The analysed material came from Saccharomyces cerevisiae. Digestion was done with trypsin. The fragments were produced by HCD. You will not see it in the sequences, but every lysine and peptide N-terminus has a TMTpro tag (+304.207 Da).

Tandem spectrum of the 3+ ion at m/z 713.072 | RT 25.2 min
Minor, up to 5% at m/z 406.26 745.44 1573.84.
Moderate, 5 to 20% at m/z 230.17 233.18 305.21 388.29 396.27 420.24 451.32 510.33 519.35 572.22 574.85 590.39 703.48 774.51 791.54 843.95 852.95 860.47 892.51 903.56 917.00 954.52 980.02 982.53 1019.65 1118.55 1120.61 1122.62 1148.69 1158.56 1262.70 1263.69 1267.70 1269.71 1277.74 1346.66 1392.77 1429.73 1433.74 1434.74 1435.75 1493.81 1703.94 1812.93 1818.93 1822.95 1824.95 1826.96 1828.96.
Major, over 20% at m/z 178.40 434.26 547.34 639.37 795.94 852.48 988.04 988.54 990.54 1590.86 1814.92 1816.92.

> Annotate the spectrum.
1590.86	y11
795.94	y11++
434.26	b1
547.34	b2
639.37	y8++
852.48	y12++
451.32	y1
1118.55	b7
860.47	b5
396.27	y4++
1277.74	y8
510.33	y6++
305.21	intact tag
1493.81	y10
590.39	y2-NH3
774.51	y4-NH3
903.56	y5-NH3
791.54	y4
519.35	a2
1703.94	y12
574.85	y7++
572.22	int PTDEE
843.95	b12++
1392.77	y9
1346.66	b9
1148.69	y7
1019.65	y6
703.48	y3-NH3
1573.84	y11-NH3
406.26	a1
745.44	b4

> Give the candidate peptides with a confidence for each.
#1 EIPTDEEVEAIRK [near certain]

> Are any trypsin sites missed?
1: after R12.